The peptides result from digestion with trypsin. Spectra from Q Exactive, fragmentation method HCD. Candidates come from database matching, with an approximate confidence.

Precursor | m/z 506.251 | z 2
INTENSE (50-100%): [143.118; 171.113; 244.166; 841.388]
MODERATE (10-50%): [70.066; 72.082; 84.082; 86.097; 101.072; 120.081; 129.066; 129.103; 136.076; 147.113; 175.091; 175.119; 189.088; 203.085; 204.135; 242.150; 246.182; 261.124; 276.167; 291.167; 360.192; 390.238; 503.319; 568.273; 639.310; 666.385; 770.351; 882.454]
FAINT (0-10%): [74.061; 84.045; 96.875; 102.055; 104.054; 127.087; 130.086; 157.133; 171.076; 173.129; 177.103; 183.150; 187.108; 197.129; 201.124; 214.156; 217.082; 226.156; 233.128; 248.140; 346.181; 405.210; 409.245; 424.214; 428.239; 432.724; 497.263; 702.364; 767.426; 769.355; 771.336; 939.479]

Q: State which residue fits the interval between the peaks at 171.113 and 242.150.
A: Spacing 71.037 -> alanine (A), residue mass 71.037.

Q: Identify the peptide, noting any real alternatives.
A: AVAMAYETR
Match confidence: high

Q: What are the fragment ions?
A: [(143.118, "a2"), (841.388, "y7"), (171.113, "b2"), (72.082, "V immonium"), (639.310, "y5"), (242.150, "b3"), (770.351, "y6"), (175.119, "y1"), (568.273, "y4"), (175.091, "internal-AM-CO"), (136.076, "Y immonium"), (276.167, "y2"), (203.085, "internal-AM"), (104.054, "M immonium"), (102.055, "E immonium"), (84.045, "E-H2O immonium"), (74.061, "T immonium"), (214.156, "a3"), (405.210, "y3")]

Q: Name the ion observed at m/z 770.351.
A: Peak m/z 770.351 -> y6: the last 6 residues (MAYETR), charge 1+.

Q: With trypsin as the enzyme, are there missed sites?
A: None.